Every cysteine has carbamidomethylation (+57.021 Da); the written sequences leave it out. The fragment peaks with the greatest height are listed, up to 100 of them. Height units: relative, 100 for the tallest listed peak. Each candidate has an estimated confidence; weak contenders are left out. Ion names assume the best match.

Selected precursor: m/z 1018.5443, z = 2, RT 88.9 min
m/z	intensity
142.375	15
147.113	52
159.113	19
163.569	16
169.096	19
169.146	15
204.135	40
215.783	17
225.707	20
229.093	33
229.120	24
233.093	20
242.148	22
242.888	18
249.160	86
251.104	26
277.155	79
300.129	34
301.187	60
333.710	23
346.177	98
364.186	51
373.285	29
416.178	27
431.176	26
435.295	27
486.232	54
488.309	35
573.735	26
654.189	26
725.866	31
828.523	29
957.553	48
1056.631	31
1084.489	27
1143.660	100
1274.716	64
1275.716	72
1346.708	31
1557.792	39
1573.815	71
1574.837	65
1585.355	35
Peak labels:
| m/z | ion |
|---|---|
| 147.113 | y_1 +K |
| 373.285 | y_3 +LL |
| 488.309 | y_4 +D |
| 828.523 | y_7 +NLI |
| 957.553 | y_8 +E |
| 1056.631 | y_9 +V |
| 1143.660 | y_10 +S |
| 1274.716 | y_11 +M |
| 1573.815 | y_14 +NNA |
| 277.155 | b_2 +IY |
| 364.186 | b_3 +S |
| 346.177 | b_3-18 |
| 249.160 | a_2 |
| 229.093 | internal NN |
| 229.120 | internal VE |
| 233.093 | internal YS-18 |
| 251.104 | internal YS |
| 300.129 | internal NNA |
| 1275.716 | y_11 M+1 |
Interpretation: IYSVNNAMSVENLIDLLK, confident
Mods: none | Molecular formula: C90H150N22O29S | Calculated mass: 2035.0660 Da | Intensity explained: 58% | Cleavages seen: 11 of 17 | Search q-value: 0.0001

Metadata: Protein digestion was performed with trypsin. The peptide ions were fragmented by HCD.